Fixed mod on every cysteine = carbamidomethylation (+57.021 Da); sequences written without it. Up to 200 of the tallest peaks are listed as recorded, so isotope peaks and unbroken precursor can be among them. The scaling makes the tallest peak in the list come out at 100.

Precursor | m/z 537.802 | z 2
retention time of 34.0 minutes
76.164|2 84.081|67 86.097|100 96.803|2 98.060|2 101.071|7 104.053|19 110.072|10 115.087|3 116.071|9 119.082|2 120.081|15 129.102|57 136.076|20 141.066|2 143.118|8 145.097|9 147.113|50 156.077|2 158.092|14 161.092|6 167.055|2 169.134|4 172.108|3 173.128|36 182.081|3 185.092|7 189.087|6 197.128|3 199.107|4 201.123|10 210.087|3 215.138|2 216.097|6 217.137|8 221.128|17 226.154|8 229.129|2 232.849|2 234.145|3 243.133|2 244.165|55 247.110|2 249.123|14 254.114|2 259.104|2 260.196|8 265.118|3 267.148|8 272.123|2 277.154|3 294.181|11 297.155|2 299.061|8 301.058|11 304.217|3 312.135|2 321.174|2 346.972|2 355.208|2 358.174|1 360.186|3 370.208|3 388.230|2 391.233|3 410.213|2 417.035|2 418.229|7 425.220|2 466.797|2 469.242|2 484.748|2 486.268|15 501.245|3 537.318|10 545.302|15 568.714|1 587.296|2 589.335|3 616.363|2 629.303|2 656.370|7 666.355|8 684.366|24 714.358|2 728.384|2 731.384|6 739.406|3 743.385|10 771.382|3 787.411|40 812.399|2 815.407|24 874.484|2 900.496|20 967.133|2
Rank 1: SLERPTMIK
Chance of being right: 0.95
Modifications: none
Formula: C46H83N13O14S
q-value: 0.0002
Protein match: Phenylalanine--tRNA ligase alpha subunit (FRS2, P15625)
Residues: 462-470
Measured neutral mass: 1073.589 Da
Specificity: one end was not made by the enzyme
Matched peaks:
imm K-NH3: 84.081
imm L/I: 86.097
imm M: 104.053
y1-H2O: 129.102
y1: 147.113
a2: 173.128
b2: 201.123
y2: 260.196
internal-RPT: 355.208
y3: 391.233
b4-NH3: 469.242
b4: 486.268
y5: 589.335
a6: 656.370
b6-H2O: 666.355
b6: 684.366
a7: 787.411
b7: 815.407
y7: 874.484

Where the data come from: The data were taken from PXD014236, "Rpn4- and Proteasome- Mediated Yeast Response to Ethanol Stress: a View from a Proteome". Sample organism: Saccharomyces cerevisiae. Sample details: medium: YPD. Proteins were cut into peptides with trypsin. Instrument of acquisition: Q Exactive HF.